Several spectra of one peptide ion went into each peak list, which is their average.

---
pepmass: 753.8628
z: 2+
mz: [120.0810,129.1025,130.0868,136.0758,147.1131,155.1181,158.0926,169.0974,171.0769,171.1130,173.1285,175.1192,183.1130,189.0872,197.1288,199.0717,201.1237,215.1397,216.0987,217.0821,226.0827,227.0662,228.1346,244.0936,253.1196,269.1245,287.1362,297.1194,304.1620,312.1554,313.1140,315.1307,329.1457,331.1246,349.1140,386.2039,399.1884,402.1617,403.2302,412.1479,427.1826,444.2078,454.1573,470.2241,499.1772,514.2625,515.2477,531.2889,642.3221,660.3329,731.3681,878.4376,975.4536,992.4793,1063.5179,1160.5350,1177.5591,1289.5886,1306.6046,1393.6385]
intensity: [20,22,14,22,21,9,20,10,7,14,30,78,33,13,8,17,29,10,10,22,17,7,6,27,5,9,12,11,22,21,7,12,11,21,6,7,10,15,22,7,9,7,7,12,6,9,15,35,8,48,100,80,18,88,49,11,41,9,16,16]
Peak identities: {"immonium F": 120.0810, "y1-NH3": 158.0926, "a2": 173.1285, "y1": 175.1192, "b2-H2O": 183.1130, "SE-CO internal": 189.0872, "SE-H2O internal": 199.0717, "b2": 201.1237, "EN-CO internal": 216.0987, "SE internal": 217.0821, "EN-H2O internal": 226.0827, "QV internal": 228.1346, "EN internal": 244.0936, "y2-NH3": 287.1362, "ENA-H2O internal": 297.1194, "y2": 304.1620, "b3-H2O": 312.1554, "SEN-H2O internal": 313.1140, "ENA internal": 315.1307, "AEQ internal": 329.1457, "SEN internal": 331.1246, "y3-NH3": 386.2039, "SENA internal": 402.1617, "y3": 403.2302, "b4-NH3": 427.1826, "b4": 444.2078, "y4-NH3": 514.2625, "b5": 515.2477, "y4": 531.2889, "y5-H2O": 642.3221, "y5": 660.3329, "y6": 731.3681, "y7": 878.4376, "y8-NH3": 975.4536, "y8": 992.4793, "y9": 1063.5179, "y10-NH3": 1160.5350, "y10": 1177.5591, "y11-NH3": 1289.5886, "y11": 1306.6046, "y12": 1393.6385}
Best hit: LSENANFAEQVER, 99%
Modified residues: none
Chemical formula: C63H99N19O24
Calculated monoisotopic mass: 1505.7110 Da
Backbone bonds with an ion: 12 of 12
Stretches of unproven order: none

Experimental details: organism=Escherichia coli. Fragmentation type: HCD.